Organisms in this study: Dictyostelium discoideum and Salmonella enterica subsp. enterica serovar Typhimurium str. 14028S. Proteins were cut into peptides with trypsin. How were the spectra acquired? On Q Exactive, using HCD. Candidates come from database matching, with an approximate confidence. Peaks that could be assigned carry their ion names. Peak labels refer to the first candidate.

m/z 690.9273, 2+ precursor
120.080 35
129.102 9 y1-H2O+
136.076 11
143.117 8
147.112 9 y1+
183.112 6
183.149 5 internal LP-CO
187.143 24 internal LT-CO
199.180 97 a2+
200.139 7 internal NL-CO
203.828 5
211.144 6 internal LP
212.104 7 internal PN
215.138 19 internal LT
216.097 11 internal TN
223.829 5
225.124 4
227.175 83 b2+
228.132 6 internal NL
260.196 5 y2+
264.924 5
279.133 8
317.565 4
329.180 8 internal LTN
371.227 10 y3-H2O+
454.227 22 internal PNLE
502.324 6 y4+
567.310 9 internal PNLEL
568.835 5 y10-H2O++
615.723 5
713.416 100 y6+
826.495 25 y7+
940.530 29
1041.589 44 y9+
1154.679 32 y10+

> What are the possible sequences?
{"LLLTNLPNLELK": "99%"}

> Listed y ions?
y1, y2, y4, y6, y7, y9 and y10.

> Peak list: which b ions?
b2.

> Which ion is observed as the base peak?
The ion at m/z 713.416 is y6+, corresponding to the last 6 residues (PNLELK), charge 1+.

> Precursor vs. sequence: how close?
m/z calculated: 690.9267. Resulting error: +0.9 ppm.